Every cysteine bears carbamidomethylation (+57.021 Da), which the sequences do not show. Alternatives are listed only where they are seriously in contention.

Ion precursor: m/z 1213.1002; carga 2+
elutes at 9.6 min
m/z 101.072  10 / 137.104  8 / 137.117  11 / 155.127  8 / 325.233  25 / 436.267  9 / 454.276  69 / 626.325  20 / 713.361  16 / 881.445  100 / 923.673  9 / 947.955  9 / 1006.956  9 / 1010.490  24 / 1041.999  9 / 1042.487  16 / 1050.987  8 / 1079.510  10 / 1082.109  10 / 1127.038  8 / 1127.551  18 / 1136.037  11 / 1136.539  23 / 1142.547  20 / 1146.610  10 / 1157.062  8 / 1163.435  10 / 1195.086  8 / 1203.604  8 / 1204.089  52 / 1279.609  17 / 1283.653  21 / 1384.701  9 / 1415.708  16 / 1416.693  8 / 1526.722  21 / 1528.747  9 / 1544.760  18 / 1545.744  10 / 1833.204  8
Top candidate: LTQTSGQSTHTHK[Label:13C(6)15N(2)]EPASGDEGIK[Label:13C(6)15N(2)]
Assignment confidence: high
Modifications: a heavy SILAC label on K13 and a heavy SILAC label on K23
Formula: C87[13C]12H161N27[15N]4O39
Precursor error: +0.3 ppm
Bond coverage: 13 of 22
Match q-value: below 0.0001
From protein: Proliferation marker protein Ki-67 (MKI67, P46013)
Residues: 2622-2644
Organism: Homo sapiens
Residues the ladder does not order: L1-Q3, T4-S5, G6-H10, P15-A16, G18-D19
Ion assignments: 155.13 y1; 325.23 y3; 454.28 y4; 626.33 y6; 713.36 y7; 881.45 y9; 1010.49 y10; 1146.61 y11; 1283.65 y12; 1384.70 y13; 947.96 y18^2+; 1042.00 y20^2+; 1142.55 b11; 1279.61 b12; 1415.71 b13; 1544.76 b14; 1050.99 b20^2+; 1079.51 b21^2+; 1136.04 b22^2+; 137.12 y1-H2O; 436.27 y4-H2O; 1526.72 b14-H2O; 1042.49 b20-NH3^2+; 1127.04 b22-H2O^2+; 1204.09 parent-H2O^2+; 101.07 Q immonium; 1136.54 b22^2+ iso1

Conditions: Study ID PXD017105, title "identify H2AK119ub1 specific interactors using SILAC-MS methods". The biological source of the sample is Homo sapiens. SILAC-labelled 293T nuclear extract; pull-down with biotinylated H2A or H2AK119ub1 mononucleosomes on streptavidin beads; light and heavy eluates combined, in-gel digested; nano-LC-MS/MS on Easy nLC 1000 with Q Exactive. Conditions of this sample: strain: HEK293T; material: nuclear extract pull-down; extract: mononucleosome pull-down, in-gel digest; bait: H2AK119ub1 mononucleosome and unmodified H2A mononucleosome mixed. Proteins were digested with trypsin. The measurements used Q Exactive as the mass spectrometer and HCD for fragmentation.